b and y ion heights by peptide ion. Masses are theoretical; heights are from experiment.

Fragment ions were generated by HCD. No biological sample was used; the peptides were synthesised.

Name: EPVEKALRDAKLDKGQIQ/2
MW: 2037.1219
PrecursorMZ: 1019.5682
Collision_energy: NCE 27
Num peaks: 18
147.076 4 y1
573.336 28 y5
688.362 13 y6
792.465 11 y14^2+
797.452 18 b14^2+
801.446 8 y7
889.992 34 b16^2+
923.531 6 b8
929.541 6 y8
946.534 100 b17^2+
955.047 35 y17^2+
1000.579 16 y9
1038.558 18 b9
1109.595 7 b10
1237.690 9 b11
1350.774 12 b12
1455.828 6 y13
1465.801 28 b13

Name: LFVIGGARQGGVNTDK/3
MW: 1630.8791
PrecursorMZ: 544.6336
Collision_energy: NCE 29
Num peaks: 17
147.113 11 y1
261.160 46 b2
262.140 4 y2
360.228 12 b3
363.187 3 y3
477.230 3 y4
487.754 2 y9^2+
551.784 9 y11^2+
576.299 1 y5
580.294 67 y12^2+
633.320 1 y6
636.836 79 y13^2+
686.371 100 y14^2+
759.905 20 y15^2+
818.400 1 y8
974.501 1 y9
1159.581 3 y12

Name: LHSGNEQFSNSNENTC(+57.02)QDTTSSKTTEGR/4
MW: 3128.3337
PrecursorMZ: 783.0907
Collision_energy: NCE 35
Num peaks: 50
175.119 7 y1
232.140 41 y2
251.150 65 b2
319.648 29 b6^2+
338.182 15 b3
346.190 4 y6^2+
361.183 13 y3
383.678 21 b7^2+
389.706 3 y7^2+
395.204 4 b4
433.222 8 y8^2+
457.212 9 b8^2+
462.231 28 y4
483.746 5 y9^2+
490.888 2 y13^3+
500.728 5 b9^2+
509.247 27 b5
524.570 2 y14^3+
534.270 14 y10^2+
557.749 2 b10^2+
562.585 2 y15^3+
563.278 57 y5
591.784 17 y11^2+
601.265 9 b11^2+
638.289 48 b6
655.813 22 y12^2+
691.373 17 y6
722.808 4 b13^2+
735.828 53 y13^2+
766.348 100 b7
778.405 23 y7
786.352 48 y14^2+
843.373 54 y15^2+
865.437 33 y8
907.895 25 y16^2+
913.416 34 b8
964.916 19 y17^2+
966.485 23 y9
1000.448 24 b9
1008.432 21 y18^2+
1065.454 14 y19^2+
1067.533 29 y10
1108.970 14 y20^2+
1114.491 10 b10
1182.560 28 y11
1201.523 4 b11
1310.618 16 y12
1470.649 10 y13
1571.697 5 y14
1685.740 2 y15

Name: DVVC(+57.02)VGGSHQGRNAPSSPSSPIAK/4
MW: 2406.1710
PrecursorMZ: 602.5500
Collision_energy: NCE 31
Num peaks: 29
147.113 7 y1
215.103 53 b2
218.150 11 y2
314.171 8 b3
350.205 12 y7^2+
393.721 1 y8^2+
428.287 6 y4
474.202 3 b4
485.764 4 y10^2+
515.319 2 y5
545.285 3 y16^3+
593.303 4 y18^3+
612.310 42 y19^3+
645.333 40 y20^3+
684.865 6 y14^2+
698.676 100 y21^3+
719.336 2 b14^2+
731.699 96 y22^3+
748.894 7 y15^2+
786.436 3 y8
817.424 6 y16^2+
854.895 4 b17^2+
860.940 3 y17^2+
873.468 3 y9
889.451 6 y18^2+
917.961 35 y19^2+
967.496 20 y20^2+
970.520 10 y10
1041.557 2 y11

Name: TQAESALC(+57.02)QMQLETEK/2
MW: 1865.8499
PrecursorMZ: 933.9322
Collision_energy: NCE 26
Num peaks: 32
147.113 8 y1
230.114 76 b2
276.155 8 y2
301.151 38 b3
377.203 37 y3
430.193 25 b4
506.246 29 y4
517.225 10 b5
583.763 2 y9^2+
588.262 23 b6
619.330 29 y5
640.305 1 y10^2+
701.346 19 b7
719.339 5 y12^2+
747.388 25 y6
783.861 2 y13^2+
819.379 15 y14^2+
861.377 8 b8
878.429 34 y7
883.408 2 y15^2+
989.436 11 b9
1006.487 34 y8
1120.476 7 b10
1166.518 100 y9
1248.535 6 b11
1279.602 60 y10
1350.639 32 y11
1361.619 5 b12
1437.671 39 y12
1490.661 4 b13
1566.714 14 y13
1637.751 18 y14

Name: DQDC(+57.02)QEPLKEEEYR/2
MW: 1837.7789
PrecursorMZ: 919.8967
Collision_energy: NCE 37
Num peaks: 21
175.119 16 y1
244.093 27 b2
338.182 29 y2
359.120 20 b3
467.225 8 y3
519.150 5 b4
532.275 5 y8^2+
596.267 18 y4
647.209 2 b5
725.310 23 y5
740.840 3 y11^2+
776.252 3 b6
798.354 2 y12^2+
853.405 22 y6
862.383 1 y13^2+
966.489 8 y7
1063.542 100 y8
1192.584 22 y9
1320.643 8 y10
1480.674 6 y11
1595.701 3 y12

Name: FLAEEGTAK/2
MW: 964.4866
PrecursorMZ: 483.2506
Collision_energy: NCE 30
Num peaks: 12
147.113 6 y1
218.150 2 y2
261.160 23 b2
319.198 1 y3
332.197 4 b3
376.219 6 y4
409.716 2 y8^2+
461.239 1 b4
505.262 11 y5
634.304 14 y6
705.341 100 y7
818.425 17 y8

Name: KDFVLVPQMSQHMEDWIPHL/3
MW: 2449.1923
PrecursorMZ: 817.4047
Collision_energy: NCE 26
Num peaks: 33
132.102 4 y1
244.129 13 b2
269.161 15 y2
366.214 100 y3
391.198 7 b3
479.298 5 y4
490.266 13 b4
589.277 8 y9^2+
603.350 13 b5
665.377 7 y5
696.822 3 y11^2+
702.419 42 b6
705.864 8 b12^2+
762.342 2 y12^2+
771.384 4 b13^2+
780.404 5 y6
835.905 3 b14^2+
874.898 68 y14^2+
893.419 17 b15^2+
909.446 4 y7
924.432 19 y15^2+
927.530 2 b8
980.974 17 y16^2+
986.458 16 b16^2+
1030.508 7 y17^2+
1040.487 5 y8
1043.000 32 b17^2+
1091.527 3 b18^2+
1104.042 9 y18^2+
1160.056 2 b19^2+
1161.556 6 y19^2+
1177.546 3 y9
1273.661 4 b11

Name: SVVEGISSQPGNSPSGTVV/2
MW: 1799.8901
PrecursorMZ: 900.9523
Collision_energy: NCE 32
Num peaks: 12
187.108 28 b2
217.155 10 y2
286.176 17 b3
415.219 7 b4
472.240 28 b5
559.309 39 y6
585.324 17 b6
646.341 11 y7
672.356 6 b7
887.447 7 b9
914.458 100 y10
1242.596 4 b13

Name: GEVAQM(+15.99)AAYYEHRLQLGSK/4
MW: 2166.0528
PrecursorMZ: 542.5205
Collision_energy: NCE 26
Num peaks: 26
147.113 3 y1
187.071 69 b2
234.145 3 y2
286.140 26 b3
291.166 3 y3
357.177 9 b4
410.891 2 y10^3+
465.246 8 y11^3+
469.780 18 y8^2+
485.235 3 b5
488.925 6 y12^3+
512.604 7 y13^3+
534.301 11 y9^2+
561.615 13 y14^3+
604.302 50 y15^3+
615.833 31 y10^2+
627.981 100 y16^3+
632.271 3 b6
661.004 85 y17^3+
697.365 63 y11^2+
703.308 5 b7
732.883 58 y12^2+
768.402 63 y13^2+
841.920 82 y14^2+
905.949 13 y15^2+
941.467 9 y16^2+

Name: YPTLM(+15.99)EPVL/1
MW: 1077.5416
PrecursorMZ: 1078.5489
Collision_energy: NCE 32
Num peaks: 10
231.170 22 y2
261.123 47 b2
328.223 100 y3
362.171 76 b3
475.255 32 b4
622.291 49 b5
751.333 88 b6
848.386 10 b7
915.486 7 y8
947.454 16 b8

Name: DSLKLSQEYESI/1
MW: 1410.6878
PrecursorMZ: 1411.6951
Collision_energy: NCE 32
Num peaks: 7
203.066 10 b2
316.150 22 b3
444.245 42 b4
557.329 100 b5
644.361 41 b6
901.463 21 b8
1064.526 12 b9

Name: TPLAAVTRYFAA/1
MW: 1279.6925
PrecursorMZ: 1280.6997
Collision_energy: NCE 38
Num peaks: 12
199.108 37 b2
312.192 42 b3
383.229 80 b4
454.266 100 b5
553.334 31 b6
627.325 13 y5
728.373 16 y6
810.483 11 b8
827.441 13 y7
898.478 13 y8
1082.599 12 y10
1179.652 26 y11

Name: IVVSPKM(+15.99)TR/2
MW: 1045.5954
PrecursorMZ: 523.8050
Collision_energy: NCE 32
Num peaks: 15
175.119 31 y1
213.160 87 b2
312.228 13 b3
324.679 32 y5^2+
368.195 45 y6^2+
399.260 4 b4
417.729 38 y7^2+
423.202 4 y3
467.263 27 y8^2+
551.297 5 y4
648.350 59 y5
735.382 65 y6
771.443 20 b7
834.450 100 y7
933.519 9 y8